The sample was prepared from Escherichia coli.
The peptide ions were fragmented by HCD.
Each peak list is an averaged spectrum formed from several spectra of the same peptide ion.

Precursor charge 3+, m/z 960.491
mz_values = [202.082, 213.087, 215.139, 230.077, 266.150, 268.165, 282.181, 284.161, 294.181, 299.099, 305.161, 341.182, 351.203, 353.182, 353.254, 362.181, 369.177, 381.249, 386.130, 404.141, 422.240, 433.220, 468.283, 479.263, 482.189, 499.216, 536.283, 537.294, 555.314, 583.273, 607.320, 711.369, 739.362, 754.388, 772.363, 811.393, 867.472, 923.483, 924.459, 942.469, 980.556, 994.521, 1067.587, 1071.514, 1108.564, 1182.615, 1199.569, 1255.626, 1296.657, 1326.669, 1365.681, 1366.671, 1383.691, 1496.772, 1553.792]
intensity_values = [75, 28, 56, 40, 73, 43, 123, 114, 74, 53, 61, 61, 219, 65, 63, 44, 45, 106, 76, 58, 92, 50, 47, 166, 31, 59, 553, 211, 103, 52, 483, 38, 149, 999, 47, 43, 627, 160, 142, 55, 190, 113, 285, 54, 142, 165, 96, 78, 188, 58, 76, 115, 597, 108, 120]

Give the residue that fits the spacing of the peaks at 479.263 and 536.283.
The gap comes to 57.020. The residue that fits is glycine (G), residue mass 57.021.

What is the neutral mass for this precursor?
A neutral mass of 2878.451 Da follows from (m/z − 1.00728) × 3.

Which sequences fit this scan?
LAPVSSPDGVAGGFAGISNDSLIFAGGAGFK (0.99)

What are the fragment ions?
| m/z | ion |
|---|---|
| 202.082 | internal SN |
| 213.087 | internal PD |
| 230.077 | internal ND |
| 266.150 | internal PVS-H2O |
| 268.165 | internal APV |
| 282.181 | b3 |
| 284.161 | internal PVS |
| 294.181 | y2 |
| 351.203 | y3 |
| 353.254 | a4 |
| 369.177 | internal PDGV |
| 381.249 | b4 |
| 404.141 | internal SNDS |
| 422.240 | y4 |
| 468.283 | b5 |
| 479.263 | y5 |
| 536.283 | y6 |
| 537.294 | y6 iso1 |
| 555.314 | b6 |
| 583.273 | internal PVSSPD |
| 607.320 | y7 |
| 754.388 | y8 |
| 867.472 | y9 |
| 923.483 | b10 |
| 980.556 | y10 |
| 994.521 | b11 |
| 1067.587 | y11 |
| 1108.564 | b13 |
| 1182.615 | y12 |
| 1255.626 | b14 |
| 1296.657 | y13 |
| 1326.669 | b15 |
| 1365.681 | b16-H2O |
| 1366.671 | y14-NH3 |
| 1383.691 | b16 |
| 1496.772 | b17 |
| 1553.792 | y16 |

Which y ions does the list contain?
y2, y3, y4, y5, y6, y7, y8, y9, y10, y11, y12, y13 and y16.